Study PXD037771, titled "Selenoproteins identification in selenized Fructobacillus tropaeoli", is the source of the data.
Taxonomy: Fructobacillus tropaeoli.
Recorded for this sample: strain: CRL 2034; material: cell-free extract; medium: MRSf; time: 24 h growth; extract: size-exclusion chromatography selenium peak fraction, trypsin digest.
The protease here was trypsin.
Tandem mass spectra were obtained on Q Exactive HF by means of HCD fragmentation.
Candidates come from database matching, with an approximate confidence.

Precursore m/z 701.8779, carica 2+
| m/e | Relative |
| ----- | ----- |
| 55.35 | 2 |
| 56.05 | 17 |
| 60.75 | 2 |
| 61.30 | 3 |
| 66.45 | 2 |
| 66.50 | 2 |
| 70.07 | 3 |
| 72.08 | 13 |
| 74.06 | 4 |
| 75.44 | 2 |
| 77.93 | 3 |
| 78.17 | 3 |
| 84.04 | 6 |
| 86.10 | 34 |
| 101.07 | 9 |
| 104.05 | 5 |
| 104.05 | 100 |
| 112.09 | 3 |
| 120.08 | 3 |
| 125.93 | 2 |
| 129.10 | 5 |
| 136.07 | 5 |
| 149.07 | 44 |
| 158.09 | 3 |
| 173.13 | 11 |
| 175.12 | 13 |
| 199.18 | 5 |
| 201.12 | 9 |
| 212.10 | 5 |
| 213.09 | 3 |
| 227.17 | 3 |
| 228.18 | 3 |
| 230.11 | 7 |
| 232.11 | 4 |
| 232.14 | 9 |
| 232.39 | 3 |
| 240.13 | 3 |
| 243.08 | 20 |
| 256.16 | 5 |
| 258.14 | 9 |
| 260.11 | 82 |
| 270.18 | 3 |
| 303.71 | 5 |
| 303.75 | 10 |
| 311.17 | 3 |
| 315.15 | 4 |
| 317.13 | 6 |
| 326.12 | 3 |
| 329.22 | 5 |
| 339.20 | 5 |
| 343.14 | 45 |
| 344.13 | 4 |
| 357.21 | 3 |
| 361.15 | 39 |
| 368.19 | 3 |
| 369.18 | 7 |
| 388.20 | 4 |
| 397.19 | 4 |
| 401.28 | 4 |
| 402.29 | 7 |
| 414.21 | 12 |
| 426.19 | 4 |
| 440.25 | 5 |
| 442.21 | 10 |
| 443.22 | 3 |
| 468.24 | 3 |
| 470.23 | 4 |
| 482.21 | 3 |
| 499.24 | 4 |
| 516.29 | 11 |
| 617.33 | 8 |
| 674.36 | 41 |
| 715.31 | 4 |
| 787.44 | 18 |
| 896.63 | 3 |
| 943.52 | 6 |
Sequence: MQTVGVIGTGNIGR (prob. 99%)
PTMs: none; Calculated monoisotopic mass: 1401.7398 Da; Precursor error: +1.0 ppm; Matched intensity: 70%; Precursor neutral mass: 1401.741 Da; Order not shown by the fragments: M1-Q2, G5-V6, G10-I12
Explained peaks: 72.08 -> imm V, 74.06 -> imm T, 84.04 -> imm Q-NH3, 86.10 -> imm L/I, 101.07 -> imm Q, 104.05 -> imm M, 112.09 -> imm R-NH3, 158.09 -> y1-NH3, 173.13 -> internal TV-CO, 175.12 -> y1, 201.12 -> internal TV, 212.10 -> internal QT-H2O, 230.11 -> internal QT, 232.11 -> a2, 232.14 -> y2, 240.13 -> internal TVG-H2O, 243.08 -> b2-NH3, 256.16 -> internal VGV, 258.14 -> internal TVG, 260.11 -> b2, 270.18 -> internal GVI, 343.14 -> b3-H2O, 357.21 -> internal TVGV, 361.15 -> b3, 442.21 -> b4-H2O, 499.24 -> b5-H2O, 516.29 -> y5, 617.33 -> y6, 674.36 -> y7, 787.44 -> y8, 943.52 -> y10